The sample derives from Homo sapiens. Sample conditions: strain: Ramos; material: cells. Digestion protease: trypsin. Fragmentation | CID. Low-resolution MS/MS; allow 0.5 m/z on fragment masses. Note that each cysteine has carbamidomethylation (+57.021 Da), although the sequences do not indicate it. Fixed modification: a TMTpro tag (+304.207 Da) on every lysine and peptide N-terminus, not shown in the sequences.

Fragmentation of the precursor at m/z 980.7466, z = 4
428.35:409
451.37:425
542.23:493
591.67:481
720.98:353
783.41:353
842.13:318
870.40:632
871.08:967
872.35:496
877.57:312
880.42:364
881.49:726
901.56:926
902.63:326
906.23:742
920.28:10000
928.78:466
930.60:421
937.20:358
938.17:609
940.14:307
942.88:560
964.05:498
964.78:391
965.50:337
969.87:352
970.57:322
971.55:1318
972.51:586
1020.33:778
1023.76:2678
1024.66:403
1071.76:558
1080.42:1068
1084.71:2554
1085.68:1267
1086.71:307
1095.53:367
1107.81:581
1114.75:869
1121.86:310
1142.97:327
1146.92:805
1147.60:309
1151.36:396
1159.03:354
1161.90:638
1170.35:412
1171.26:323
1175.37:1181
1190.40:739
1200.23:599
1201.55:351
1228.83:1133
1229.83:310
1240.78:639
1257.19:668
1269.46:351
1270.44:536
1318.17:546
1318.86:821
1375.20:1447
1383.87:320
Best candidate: DSITCLTCQGTGYIPTEQVNELVALIPHSDQR 0.85
Theoretical neutral mass: 3918.9416 Da
Precursor mass error: +4.0 ppm
Intensity explained: 12%
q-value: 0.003
Protein: Transmembrane protein 106C (TMEM106C, Q9BVX2)
Residues: 47-78
Neutral mass: 3918.957 Da
Order not shown by the fragments: D1-C5, L6-T7, C8-G10, T11-Y13, P15-A24, L25-R32
Matched peaks:
b5: 881.49
y8: 965.50
y18++: 1023.76
y19++: 1080.42
b7: 1095.53
y22++: 1240.78